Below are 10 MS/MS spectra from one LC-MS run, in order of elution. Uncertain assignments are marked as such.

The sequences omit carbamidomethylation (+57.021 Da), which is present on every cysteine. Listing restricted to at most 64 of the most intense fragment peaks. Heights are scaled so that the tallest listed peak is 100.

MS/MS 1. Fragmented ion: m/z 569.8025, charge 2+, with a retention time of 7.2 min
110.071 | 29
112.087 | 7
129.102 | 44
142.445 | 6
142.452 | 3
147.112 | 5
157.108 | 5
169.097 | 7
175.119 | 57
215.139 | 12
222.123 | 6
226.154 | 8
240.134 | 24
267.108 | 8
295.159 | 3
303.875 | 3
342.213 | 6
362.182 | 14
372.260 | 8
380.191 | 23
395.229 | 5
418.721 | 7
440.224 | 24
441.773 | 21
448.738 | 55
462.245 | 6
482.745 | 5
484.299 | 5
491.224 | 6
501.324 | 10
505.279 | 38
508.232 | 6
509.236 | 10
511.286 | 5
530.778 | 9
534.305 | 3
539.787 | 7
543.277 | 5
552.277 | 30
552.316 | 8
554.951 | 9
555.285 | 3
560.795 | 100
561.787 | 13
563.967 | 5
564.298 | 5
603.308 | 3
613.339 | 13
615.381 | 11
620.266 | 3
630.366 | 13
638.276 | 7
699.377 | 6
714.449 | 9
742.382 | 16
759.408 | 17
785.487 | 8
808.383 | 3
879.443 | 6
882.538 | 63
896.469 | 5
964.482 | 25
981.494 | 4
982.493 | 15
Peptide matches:
  ELHEEAVRR, 99%
Mods: none | Matched intensity: 57% | Observed mass: 1137.590 Da
Fragment ions: imm. H = 110.071 | imm. R-17 = 112.087 | y_1-18 = 157.108 | y_1 = 175.119 | a_2 = 215.139 | int HE = 267.108 | b_3-18 = 362.182 | b_3 = 380.191 | y_7-17^2 = 440.224 | y_7^2 = 448.738 | b_8^2 = 482.745 | y_4-17 = 484.299 | b_4-18 = 491.224 | y_4 = 501.324 | y_8^2 = 505.279 | b_4 = 509.236 | precursor-18^2 = 560.795 | y_5-17 = 613.339 | b_5-18 = 620.266 | y_5 = 630.366 | b_5 = 638.276 | y_6-17 = 742.382 | y_6 = 759.408 | b_7 = 808.383 | y_7-17 = 879.443 | y_7 = 896.469 | b_8 = 964.482

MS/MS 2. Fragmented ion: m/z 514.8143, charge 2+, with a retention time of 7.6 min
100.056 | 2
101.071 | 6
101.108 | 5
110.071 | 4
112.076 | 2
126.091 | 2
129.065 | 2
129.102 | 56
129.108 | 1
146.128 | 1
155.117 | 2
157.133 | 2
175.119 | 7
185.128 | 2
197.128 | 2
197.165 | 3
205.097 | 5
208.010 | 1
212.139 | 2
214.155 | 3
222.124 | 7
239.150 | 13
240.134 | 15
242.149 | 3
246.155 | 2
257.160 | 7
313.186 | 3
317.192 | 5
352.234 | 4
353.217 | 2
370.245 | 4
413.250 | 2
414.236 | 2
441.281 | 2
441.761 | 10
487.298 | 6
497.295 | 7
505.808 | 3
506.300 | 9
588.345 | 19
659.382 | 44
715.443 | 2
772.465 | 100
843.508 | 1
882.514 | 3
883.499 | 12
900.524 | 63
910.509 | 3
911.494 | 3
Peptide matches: unassigned
Observed mass: 1027.614 Da

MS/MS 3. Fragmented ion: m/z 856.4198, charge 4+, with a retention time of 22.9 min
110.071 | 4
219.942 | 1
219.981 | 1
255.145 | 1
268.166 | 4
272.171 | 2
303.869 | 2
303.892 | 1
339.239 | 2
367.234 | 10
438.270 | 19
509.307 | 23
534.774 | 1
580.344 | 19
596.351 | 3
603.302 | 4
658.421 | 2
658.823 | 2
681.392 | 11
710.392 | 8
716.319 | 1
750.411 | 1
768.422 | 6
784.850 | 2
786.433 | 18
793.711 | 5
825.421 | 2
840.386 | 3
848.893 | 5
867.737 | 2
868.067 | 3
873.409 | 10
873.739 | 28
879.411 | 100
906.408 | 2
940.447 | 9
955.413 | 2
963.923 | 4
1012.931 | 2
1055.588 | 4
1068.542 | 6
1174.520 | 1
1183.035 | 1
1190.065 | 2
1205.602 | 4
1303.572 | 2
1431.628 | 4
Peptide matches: not identified
Observed mass: 3421.650 Da

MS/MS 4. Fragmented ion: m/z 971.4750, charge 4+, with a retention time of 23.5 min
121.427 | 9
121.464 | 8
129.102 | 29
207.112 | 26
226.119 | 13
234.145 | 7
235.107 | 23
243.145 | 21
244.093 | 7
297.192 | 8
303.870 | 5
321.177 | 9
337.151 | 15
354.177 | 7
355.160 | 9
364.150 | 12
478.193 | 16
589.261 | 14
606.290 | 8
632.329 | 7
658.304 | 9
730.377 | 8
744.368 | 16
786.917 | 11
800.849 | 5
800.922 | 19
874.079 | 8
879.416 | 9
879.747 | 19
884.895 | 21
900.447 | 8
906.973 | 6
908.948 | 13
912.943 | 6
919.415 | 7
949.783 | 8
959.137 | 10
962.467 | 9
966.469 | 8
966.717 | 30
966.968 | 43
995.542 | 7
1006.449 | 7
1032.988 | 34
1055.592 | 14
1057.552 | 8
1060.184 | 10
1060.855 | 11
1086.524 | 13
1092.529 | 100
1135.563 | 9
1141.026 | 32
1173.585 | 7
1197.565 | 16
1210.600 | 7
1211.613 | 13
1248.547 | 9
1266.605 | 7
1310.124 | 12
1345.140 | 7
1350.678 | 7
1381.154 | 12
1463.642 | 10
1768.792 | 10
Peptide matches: unidentified
Observed mass: 3881.871 Da

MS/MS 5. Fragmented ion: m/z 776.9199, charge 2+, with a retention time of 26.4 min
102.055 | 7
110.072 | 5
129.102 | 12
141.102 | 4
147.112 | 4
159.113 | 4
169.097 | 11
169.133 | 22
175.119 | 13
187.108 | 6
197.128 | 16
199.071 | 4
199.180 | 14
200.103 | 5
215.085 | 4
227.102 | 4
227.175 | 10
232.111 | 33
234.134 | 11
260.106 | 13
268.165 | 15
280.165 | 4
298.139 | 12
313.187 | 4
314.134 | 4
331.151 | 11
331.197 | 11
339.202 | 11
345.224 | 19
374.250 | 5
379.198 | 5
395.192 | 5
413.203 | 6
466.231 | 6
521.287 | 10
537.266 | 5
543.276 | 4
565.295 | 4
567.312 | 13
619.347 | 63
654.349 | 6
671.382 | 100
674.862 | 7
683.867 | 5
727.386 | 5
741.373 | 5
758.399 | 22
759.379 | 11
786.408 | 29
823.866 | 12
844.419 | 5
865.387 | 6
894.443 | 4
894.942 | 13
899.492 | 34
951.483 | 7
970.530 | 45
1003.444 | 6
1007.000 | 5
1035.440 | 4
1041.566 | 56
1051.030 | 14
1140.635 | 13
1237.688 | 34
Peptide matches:
  VSEPVAALDPAEKAR, 99%
Mods: none | Matched intensity: 65% | Observed mass: 1551.825 Da
Fragment ions: imm. E = 102.055 | a_2 = 159.113 | b_2-18 = 169.097 | int PV-28 = 169.133 | y_1 = 175.119 | b_2 = 187.108 | int PV = 197.128 | int EP = 227.102 | int PVA = 268.165 | b_3-18 = 298.139 | int SEP = 314.134 | int PVAA = 339.202 | y_3 = 374.250 | b_4-18 = 395.192 | b_4 = 413.203 | y_10^2 = 521.287 | b_6-18 = 565.295 | int PVAALD = 567.312 | y_12^2 = 619.347 | b_7 = 654.349 | y_6 = 671.382 | y_13-18^2 = 674.862 | y_13^2 = 683.867 | y_14^2 = 727.386 | y_7 = 786.408 | y_8 = 899.492 | y_9 = 970.530 | y_10 = 1041.566 | y_11 = 1140.635 | y_12 = 1237.688

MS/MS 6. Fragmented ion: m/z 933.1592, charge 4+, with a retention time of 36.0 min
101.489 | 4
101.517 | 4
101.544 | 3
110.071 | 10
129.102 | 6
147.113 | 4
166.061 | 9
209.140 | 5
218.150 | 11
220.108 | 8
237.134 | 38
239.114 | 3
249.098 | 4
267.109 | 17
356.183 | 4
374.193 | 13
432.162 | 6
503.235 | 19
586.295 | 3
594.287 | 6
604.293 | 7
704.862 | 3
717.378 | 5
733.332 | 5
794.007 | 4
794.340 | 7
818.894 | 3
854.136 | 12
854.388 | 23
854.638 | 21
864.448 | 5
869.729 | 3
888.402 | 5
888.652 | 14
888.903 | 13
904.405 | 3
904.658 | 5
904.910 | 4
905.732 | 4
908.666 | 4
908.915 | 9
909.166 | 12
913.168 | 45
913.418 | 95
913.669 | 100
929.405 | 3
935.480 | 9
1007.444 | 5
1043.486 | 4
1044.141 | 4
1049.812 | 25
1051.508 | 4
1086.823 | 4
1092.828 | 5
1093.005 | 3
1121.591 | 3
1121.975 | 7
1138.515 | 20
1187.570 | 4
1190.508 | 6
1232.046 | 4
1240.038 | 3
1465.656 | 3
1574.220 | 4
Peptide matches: no peptide assigned
Observed mass: 3728.608 Da

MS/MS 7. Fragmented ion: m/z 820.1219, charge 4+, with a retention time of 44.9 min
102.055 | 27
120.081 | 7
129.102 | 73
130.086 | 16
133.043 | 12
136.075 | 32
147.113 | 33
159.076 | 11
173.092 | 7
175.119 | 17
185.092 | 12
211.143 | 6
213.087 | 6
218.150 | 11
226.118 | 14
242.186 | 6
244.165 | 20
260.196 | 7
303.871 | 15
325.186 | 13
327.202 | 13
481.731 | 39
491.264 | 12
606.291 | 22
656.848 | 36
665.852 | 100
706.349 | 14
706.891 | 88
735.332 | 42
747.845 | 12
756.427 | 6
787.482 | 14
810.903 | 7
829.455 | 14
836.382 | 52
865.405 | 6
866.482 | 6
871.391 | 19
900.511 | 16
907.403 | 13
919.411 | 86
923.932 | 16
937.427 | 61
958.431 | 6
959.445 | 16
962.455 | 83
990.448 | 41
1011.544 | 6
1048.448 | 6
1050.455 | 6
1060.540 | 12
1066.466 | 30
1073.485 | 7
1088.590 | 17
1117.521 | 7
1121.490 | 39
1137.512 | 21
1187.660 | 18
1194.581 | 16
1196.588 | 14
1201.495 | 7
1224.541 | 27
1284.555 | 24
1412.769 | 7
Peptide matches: unassigned
Observed mass: 3276.458 Da

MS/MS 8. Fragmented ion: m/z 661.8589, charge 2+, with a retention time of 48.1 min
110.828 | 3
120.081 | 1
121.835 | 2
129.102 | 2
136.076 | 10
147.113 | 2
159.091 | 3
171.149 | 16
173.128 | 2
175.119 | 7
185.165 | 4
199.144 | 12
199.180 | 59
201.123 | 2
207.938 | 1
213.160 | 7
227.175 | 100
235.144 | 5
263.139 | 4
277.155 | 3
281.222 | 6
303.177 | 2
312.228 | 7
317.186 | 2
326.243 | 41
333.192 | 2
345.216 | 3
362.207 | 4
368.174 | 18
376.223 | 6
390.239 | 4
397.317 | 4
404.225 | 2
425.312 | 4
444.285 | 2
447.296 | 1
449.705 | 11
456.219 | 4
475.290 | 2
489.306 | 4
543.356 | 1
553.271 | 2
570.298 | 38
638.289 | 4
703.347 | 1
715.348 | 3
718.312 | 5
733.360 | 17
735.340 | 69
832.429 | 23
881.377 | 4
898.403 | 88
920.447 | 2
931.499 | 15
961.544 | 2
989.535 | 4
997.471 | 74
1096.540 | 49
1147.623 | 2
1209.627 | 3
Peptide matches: unidentified
Observed mass: 1321.703 Da

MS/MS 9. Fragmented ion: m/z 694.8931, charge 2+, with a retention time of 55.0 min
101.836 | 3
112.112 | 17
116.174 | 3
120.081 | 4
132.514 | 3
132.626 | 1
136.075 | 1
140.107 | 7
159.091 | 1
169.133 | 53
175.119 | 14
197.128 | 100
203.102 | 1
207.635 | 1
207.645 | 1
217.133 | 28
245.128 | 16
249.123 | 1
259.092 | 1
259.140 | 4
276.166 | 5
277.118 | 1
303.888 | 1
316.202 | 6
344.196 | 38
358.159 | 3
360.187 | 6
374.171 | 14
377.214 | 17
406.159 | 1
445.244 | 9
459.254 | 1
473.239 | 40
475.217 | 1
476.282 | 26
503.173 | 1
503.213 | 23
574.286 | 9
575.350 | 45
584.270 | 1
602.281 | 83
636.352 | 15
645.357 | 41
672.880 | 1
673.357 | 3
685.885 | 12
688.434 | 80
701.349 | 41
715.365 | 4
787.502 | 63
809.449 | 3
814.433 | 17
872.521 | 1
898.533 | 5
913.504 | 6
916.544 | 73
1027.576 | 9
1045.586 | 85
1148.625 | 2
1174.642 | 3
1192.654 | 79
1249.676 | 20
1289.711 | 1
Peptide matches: unassigned
Observed mass: 1387.772 Da

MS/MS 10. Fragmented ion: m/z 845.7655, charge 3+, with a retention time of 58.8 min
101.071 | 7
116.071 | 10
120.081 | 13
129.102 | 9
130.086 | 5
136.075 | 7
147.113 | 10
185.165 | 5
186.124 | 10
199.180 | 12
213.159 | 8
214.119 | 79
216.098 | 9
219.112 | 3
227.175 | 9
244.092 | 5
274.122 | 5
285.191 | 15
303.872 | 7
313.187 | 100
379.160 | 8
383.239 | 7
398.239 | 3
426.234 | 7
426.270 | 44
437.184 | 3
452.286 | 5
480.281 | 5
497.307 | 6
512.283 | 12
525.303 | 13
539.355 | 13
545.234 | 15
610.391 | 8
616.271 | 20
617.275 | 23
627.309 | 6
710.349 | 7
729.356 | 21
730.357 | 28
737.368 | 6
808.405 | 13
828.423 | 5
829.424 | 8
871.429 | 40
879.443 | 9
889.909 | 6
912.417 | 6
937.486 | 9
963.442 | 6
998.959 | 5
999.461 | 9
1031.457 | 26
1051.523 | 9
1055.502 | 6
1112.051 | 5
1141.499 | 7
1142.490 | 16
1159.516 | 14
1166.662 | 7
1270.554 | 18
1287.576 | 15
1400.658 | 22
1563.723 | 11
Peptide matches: no confident match
Observed mass: 2534.275 Da

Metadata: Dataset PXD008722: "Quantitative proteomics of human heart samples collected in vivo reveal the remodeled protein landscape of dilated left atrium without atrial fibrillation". Sample species: Homo sapiens. The sample: material: right atrium biopsy; clinical group: mitral valve regurgitation; fraction: 8. Peptides were generated by digestion with trypsin. Instrument: Q Exactive, HCD.